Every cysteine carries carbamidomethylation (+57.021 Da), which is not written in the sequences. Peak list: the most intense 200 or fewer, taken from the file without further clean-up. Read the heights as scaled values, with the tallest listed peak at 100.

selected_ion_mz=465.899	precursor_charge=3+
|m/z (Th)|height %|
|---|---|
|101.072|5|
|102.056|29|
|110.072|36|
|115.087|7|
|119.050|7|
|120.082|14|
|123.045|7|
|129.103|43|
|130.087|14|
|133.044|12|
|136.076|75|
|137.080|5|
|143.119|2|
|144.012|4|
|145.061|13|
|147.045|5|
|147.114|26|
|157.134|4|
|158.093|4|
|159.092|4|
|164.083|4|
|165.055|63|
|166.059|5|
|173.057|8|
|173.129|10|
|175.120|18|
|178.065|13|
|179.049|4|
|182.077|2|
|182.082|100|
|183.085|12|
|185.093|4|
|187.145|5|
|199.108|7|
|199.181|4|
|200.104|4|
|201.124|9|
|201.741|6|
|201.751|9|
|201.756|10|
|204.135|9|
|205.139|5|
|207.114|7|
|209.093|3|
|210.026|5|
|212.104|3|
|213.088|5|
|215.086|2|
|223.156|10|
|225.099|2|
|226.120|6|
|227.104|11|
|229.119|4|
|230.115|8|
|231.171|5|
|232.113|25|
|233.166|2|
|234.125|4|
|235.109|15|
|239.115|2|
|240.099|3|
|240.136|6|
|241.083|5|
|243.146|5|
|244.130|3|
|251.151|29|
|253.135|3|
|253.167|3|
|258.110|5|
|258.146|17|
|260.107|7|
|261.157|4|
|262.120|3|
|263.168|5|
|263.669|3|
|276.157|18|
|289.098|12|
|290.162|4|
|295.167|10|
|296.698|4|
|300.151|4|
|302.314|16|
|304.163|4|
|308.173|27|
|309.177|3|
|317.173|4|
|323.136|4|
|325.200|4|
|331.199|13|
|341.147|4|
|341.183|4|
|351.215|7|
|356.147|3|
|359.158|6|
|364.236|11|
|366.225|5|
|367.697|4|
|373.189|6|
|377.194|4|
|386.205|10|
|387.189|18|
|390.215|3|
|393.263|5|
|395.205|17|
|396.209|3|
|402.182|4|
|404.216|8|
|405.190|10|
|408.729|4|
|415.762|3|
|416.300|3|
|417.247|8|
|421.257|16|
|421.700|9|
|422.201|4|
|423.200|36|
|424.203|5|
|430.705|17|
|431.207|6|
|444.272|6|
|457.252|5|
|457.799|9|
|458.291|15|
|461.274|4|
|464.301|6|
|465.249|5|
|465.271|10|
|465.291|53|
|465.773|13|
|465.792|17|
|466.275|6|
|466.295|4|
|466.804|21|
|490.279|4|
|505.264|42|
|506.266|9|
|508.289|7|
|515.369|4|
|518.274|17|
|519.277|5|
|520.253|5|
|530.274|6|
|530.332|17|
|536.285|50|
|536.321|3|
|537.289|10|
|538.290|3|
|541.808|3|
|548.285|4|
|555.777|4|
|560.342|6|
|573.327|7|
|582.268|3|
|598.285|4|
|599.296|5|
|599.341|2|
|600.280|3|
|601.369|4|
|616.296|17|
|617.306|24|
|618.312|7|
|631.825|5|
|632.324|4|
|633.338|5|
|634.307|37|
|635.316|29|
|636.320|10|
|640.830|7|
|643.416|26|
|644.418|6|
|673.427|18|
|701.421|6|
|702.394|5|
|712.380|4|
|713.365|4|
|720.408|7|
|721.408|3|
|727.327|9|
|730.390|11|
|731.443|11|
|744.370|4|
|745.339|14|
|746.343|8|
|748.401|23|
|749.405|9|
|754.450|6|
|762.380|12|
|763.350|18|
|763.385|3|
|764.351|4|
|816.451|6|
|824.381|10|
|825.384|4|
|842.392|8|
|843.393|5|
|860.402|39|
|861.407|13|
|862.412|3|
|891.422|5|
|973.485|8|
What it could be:
  N(+0.98)GLHLPEETQEK	0.99
Backbone bonds with an ion: 11 of 11
Taxon: Bos taurus
Measured neutral mass: 1394.675 Da
Order not shown by the fragments: none
Matched peaks:
536.285,b_5
129.103,y_1-H2O
505.264,y_4
860.402,y_7
634.307,y_5
423.200,b_4
110.072,H immonium
102.056,E immonium
308.173,internal GLH
147.114,y_1
387.189,y_3-NH3
763.350,y_6
276.157,y_2
258.146,a_3
616.296,y_5-H2O
395.205,a_4
430.705,y_7 2+
518.274,b_5-H2O
421.257,internal GLHL
745.339,y_6-H2O
130.087,y_1-NH3
145.061,a_2
861.407,y_7 isotope
762.380,b_7
364.236,internal LHL
537.289,b_5 isotope
405.190,b_4-H2O
386.205,y_3-H2O
421.700,y_7-H2O 2+
506.266,y_4 isotope
173.057,b_2
973.485,y_8
404.216,y_3
842.392,y_7-H2O
746.343,y_6-H2O isotope
640.830,y_11 2+
508.289,a_5
431.207,y_7 2+ isotope
359.158,internal ETQ
424.203,b_4 isotope
891.422,b_8
101.072,Q immonium
519.277,b_5-H2O isotope
631.825,y_11-H2O 2+
633.338,b_6
843.393,y_7-H2O isotope
317.173,b_6 2+
555.777,y_9 2+
422.201,y_7-H2O 2+ isotope
632.324,y_11-H2O 2+ isotope
341.147,internal ETQ-H2O
764.351,y_6 isotope
744.370,b_7-H2O
212.104,b_4 2+
309.177,internal GLH isotope
253.135,y_4 2+
244.130,y_4-H2O 2+
356.147,internal PEE
763.385,b_7 isotope
396.209,a_4 isotope
538.290,b_5 2nd isotope
862.412,y_7 2nd isotope

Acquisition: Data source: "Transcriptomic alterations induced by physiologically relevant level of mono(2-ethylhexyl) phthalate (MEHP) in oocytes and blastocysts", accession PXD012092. Sample: Bos taurus. Conditions of this sample: material: in vitro matured oocytes (pool of 200). Digested with trypsin. Instrument used: Q Exactive.